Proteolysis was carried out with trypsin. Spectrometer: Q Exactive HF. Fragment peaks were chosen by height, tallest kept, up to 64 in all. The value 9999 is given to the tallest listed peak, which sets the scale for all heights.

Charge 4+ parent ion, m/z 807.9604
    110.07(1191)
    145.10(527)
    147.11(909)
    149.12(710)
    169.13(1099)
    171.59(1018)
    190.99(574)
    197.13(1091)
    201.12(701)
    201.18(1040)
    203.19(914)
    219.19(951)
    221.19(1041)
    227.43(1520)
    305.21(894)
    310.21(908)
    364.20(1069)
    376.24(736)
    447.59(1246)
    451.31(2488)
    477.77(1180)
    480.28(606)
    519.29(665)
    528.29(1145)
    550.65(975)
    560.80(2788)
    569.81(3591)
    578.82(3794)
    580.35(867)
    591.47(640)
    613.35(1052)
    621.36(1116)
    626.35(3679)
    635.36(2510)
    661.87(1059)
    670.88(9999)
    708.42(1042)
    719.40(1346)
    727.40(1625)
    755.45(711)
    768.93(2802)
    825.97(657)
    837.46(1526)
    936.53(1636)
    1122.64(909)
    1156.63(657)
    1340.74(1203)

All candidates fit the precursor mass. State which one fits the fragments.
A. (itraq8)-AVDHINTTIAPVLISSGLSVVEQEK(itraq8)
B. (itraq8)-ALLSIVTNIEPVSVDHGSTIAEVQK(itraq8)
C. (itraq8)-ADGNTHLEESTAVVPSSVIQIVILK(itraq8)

Candidate A. The number of matched b and y ions is 18 for A, 2 for B and 2 for C.

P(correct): 0.99
Identified fragments:
110.07 immonium H
169.13 PV-CO internal
197.13 PV internal
201.12 IS internal
305.21 whole tag
310.21 PVL internal
364.20 b4²⁺
376.24 b1
451.31 y1
477.77 b6²⁺
519.29 b7-H2O²⁺
528.29 b7²⁺
569.81 b8-H2O²⁺
578.82 b8²⁺
580.35 y2
626.35 b9-H2O²⁺
635.36 b9²⁺
661.87 b10-H2O²⁺
670.88 b10²⁺
708.42 y3
719.40 b11²⁺
727.40 b4
768.93 b12²⁺
837.46 y4
936.53 y5
1122.64 y7
1156.63 b8
1340.74 b10